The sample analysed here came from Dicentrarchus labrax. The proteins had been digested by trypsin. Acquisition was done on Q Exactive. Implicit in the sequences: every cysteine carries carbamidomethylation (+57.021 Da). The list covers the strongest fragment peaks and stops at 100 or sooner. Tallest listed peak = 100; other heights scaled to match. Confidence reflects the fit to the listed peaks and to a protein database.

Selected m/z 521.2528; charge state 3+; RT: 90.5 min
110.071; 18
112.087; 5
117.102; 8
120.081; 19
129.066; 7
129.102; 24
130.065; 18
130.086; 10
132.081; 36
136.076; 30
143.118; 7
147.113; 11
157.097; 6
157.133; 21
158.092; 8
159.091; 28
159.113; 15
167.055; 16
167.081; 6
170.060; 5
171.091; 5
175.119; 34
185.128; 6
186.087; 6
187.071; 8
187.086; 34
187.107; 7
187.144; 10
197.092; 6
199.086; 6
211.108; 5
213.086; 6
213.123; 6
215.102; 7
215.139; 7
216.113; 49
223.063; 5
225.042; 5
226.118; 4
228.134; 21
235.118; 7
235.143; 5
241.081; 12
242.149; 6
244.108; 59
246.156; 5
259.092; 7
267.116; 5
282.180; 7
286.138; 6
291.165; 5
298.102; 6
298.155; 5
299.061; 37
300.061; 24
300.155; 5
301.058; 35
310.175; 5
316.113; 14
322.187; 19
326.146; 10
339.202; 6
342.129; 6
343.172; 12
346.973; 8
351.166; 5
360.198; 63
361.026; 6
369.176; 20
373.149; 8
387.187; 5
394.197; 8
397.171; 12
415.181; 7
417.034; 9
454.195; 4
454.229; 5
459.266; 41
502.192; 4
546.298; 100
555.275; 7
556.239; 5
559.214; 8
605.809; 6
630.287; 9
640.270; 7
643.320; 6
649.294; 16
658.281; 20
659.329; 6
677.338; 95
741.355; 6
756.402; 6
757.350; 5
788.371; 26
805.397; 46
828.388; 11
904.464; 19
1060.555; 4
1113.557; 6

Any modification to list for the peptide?
None.

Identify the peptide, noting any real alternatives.
GWEEGVVQMSVGQR (confidence 0.99)

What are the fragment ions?
175.119: y1
360.198: y3
459.266: y4
546.298: y5
677.338: y6
805.397: y7
904.464: y8
1060.555: y10
244.108: b2
373.149: b3
502.192: b4
559.214: b5
658.281: b6
757.350: b7
158.092: y1-NH3
343.172: y3-NH3
659.329: y6-H2O
788.371: y7-NH3
394.197: y7-H2O++
640.270: b6-H2O
216.113: a2
630.287: a6
129.102: int. GV-CO
157.097: int. GV
159.113: int. SV-CO
186.087: int. GQ
187.071: int. EG
187.107: int. SV
228.134: int. VQ
241.081: int. EE-H2O
259.092: int. EE
286.138: int. EGV
298.102: int. EEG-H2O
316.113: int. EEG
415.181: int. EEGV
112.087: immonium R-NH3
159.091: immonium W

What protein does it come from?
peptidylprolyl isomerase (fkbp1ab, A0A8P4KH14), residues 59 to 72.

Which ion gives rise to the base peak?
m/z 546.298 is y5: the last 5 residues (SVGQR), charge 1+.

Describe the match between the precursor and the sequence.
By calculation the m/z is 521.2524, which means an error of +0.7 ppm.

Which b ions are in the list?
b2, b3, b4, b5, b6 and b7.